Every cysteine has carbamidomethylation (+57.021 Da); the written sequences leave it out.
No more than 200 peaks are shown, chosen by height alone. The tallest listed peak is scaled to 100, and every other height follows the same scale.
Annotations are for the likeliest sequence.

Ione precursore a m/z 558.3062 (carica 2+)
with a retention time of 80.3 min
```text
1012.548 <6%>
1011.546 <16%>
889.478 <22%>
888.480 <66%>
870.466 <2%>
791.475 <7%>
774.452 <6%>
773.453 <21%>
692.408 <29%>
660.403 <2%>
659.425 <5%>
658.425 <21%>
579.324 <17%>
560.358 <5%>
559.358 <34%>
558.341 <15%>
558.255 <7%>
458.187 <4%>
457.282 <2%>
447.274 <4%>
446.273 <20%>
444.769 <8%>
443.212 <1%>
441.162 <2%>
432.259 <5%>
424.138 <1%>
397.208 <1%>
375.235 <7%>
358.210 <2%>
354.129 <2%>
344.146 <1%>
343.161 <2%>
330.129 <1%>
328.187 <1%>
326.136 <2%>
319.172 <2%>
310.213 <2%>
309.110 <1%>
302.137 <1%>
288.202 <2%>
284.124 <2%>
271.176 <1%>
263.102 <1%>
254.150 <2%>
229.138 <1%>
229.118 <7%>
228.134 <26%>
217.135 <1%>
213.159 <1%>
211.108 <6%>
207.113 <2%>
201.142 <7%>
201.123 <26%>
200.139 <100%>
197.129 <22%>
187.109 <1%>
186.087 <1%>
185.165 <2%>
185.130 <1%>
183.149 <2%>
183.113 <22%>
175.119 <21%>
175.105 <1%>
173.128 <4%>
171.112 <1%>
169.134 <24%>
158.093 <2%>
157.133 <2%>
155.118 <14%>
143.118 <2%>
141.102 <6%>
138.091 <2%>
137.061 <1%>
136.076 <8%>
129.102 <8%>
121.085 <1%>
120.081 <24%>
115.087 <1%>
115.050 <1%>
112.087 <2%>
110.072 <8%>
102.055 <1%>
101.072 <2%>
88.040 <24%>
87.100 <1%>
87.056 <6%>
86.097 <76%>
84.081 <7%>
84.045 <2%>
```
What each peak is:
a2	200.139
immonium L/I	86.097
y8	888.480
b2	228.134
internal-SL	201.123
immonium D	88.040
internal-SL-H2O	183.113
y8 isotope	889.478
y7	773.453
y6	658.425
y1	175.119
y4	446.273
y3	375.235
internal-LD	229.118
a2 isotope	201.142
b2-NH3	211.108
a1	87.056
y7 isotope	774.452
y6 isotope	659.425
b4	458.187
internal-SL-CO	173.128
y4 isotope	447.274
b4-NH3	441.162
y1-NH3	158.093
y3-NH3	358.210
y2	288.202
b3	343.161
b3-NH3	326.136
y8-H2O	870.466
immonium R-NH3	112.087
internal-LA-CO	157.133
internal-VL-CO	185.165
immonium L/I isotope	87.100
internal-DDV	330.129
internal-VL	213.159
internal-LDD	344.146
internal-LDDV	443.212
b2 isotope	229.138
y2-NH3	271.176
internal-DVL	328.187
internal-LA	185.130
Best candidate: NLDDVLASLR
Conf.: 99%
Formula: C47H82N14O17
Theoretical neutral mass: 1114.5982 Da
Error: -0.3 ppm
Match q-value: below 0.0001
Source protein: Co-chaperone DjlA N-terminal domain-containing protein (MXAN_5979, Q1CZQ9)
Position in protein: 73-82
Order not fixed by the main ion series: N1-L2, V5-L6

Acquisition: Species: Myxococcus xanthus DK 1622. Enzyme: trypsin. The mass spectrometer used for acquisition was Q Exactive.